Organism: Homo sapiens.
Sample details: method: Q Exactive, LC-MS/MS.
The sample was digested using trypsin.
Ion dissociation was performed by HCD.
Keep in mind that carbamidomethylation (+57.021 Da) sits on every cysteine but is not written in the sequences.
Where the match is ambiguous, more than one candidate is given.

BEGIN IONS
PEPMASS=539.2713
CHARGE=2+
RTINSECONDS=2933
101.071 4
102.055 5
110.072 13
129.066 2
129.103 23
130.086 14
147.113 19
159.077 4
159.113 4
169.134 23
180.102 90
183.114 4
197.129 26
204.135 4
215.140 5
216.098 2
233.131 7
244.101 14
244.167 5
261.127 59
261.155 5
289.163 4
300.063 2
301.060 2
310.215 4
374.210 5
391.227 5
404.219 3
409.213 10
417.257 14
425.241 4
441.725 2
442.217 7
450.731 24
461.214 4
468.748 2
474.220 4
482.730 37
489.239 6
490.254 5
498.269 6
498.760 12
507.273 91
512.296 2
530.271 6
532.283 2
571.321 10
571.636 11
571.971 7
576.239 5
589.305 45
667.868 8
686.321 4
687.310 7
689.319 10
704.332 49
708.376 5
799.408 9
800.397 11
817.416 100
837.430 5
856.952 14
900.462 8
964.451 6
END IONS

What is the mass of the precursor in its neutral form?
Mass (neutral) 1076.528 Da, computed as (m/z − 1.00728) × 2.

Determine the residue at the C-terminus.
It is lysine (K).

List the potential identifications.
LM(ox)LDGDRNK, probability 0.99

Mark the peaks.
y1-H2O+ (129.10), y1-NH3+ (130.09), y1+ (147.11), b2-CH4SO+ (197.13), a2+ (233.13), b2+ (261.13), y2+ (261.16), b3-CH4SO+ (310.22), b3+ (374.21), y7++ (409.21), y3+ (417.26), b4-CH4SO+ (425.24), y8-CH4SO++ (450.73), y8-NH3++ (474.22), y8++ (482.73), b4+ (489.24), precursor-CH4SO++ (507.27), precursor-H2O++ (530.27), y4+ (532.28), y5+ (589.31), y6-H2O+ (686.32), y6-NH3+ (687.31), y6+ (704.33), y7-H2O+ (799.41), y7-NH3+ (800.40), y7+ (817.42), y8+ (964.45)

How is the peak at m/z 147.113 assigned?
m/z 147.113 corresponds to y1+, i.e. the last residue (K), charge 1+.

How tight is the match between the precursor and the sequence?
The deviation from the calculated m/z of 539.2715 is -0.4 ppm.

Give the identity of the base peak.
The identity of the m/z 817.416 peak is y7+: the last 7 residues (LDGDRNK), charge 1+.